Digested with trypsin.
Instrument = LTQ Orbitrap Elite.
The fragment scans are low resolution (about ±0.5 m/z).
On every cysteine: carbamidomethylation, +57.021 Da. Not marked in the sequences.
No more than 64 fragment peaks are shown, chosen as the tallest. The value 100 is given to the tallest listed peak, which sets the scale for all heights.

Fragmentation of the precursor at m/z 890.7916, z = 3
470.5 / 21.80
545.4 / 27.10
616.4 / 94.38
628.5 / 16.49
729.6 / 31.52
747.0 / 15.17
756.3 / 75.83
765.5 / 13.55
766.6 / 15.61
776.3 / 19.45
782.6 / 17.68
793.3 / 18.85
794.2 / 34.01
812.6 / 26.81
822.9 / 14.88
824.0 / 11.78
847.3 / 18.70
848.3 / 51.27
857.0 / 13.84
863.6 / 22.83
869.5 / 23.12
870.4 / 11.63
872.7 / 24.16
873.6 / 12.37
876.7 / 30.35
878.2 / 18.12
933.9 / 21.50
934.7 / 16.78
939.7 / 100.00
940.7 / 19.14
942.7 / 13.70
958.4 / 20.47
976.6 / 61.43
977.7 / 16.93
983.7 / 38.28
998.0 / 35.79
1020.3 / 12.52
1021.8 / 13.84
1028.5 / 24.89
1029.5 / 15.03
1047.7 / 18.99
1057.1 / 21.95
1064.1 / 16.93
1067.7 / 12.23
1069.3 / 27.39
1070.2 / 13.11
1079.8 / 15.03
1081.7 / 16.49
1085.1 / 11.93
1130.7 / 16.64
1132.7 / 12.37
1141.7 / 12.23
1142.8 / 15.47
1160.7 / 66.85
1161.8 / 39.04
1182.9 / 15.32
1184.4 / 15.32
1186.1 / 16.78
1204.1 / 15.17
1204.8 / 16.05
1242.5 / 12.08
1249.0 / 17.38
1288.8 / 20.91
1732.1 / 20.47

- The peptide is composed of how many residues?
  Residues: 22.

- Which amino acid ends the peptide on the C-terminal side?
  Arginine, written R.

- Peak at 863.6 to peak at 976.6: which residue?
  The step is 113.0; leucine or isoleucine (L/I) has residue mass 113.1 and matches it.

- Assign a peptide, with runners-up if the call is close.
    YTPWEWIAIQEADQPLIAEQIR, probability 99%

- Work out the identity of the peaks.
  545.4 = y4 | 616.4 = y5 +A | 729.6 = y6 +I | 939.7 = y8 +PL | 470.5 = y8++ | 1067.7 = y9 +Q | 1182.9 = y10 +D | 756.3 = y13++ +QEA | 812.6 = y14++ +I | 848.3 = y15++ +A | 998.0 = y17++ +WI | 1204.1 = y20++ +PWE | 863.6 = b6 | 976.6 = b7 +I | 1047.7 = b8 +A | 1160.7 = b9 +I | 1288.8 = b10 +Q | 1249.0 = b21++ | 747.0 = y13-H2O++ | 1142.8 = b9-H2O | 1132.7 = a9 | 940.7 = y8 13C | 977.7 = b7 13C | 1161.8 = b9 13C

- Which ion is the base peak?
  The peak at m/z 939.7 is the ion y8, which here means the last 8 residues (PLIAEQIR), charge 1+.